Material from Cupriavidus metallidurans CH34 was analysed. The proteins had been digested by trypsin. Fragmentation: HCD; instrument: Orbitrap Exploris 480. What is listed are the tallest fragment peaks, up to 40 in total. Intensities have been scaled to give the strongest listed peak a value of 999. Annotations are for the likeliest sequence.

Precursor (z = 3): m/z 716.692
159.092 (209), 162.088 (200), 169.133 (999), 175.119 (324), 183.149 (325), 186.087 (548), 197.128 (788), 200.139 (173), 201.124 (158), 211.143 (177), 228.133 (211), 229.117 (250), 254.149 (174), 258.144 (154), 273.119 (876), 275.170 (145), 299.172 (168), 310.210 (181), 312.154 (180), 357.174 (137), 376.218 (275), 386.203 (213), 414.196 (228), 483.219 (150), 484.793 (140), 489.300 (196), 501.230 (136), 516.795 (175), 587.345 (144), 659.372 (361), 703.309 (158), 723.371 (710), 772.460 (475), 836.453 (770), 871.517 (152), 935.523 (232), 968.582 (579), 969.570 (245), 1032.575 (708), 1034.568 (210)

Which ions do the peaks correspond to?
y2 275.170
y3 376.218
y4 489.300
y6 723.371
y7 836.453
y8 935.523
y9 1032.575
y9^2 516.795
b3 273.119
b4 386.203
b5 501.230
b7 703.309
y2-NH3 258.144
y6-CH4SO 659.372
y7-CH4SO 772.460
y9-CH4SO 968.582
y9-CH4SO^2 484.793
b5-H2O 483.219
int(GQI) 299.172
int(PVI) 310.210
int(DPV) 312.154
int(QID) 357.174
int(GQID) 414.196

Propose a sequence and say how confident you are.
SGQIDAMANLDPVISM(+15.99)LTQK
Reliability: almost certain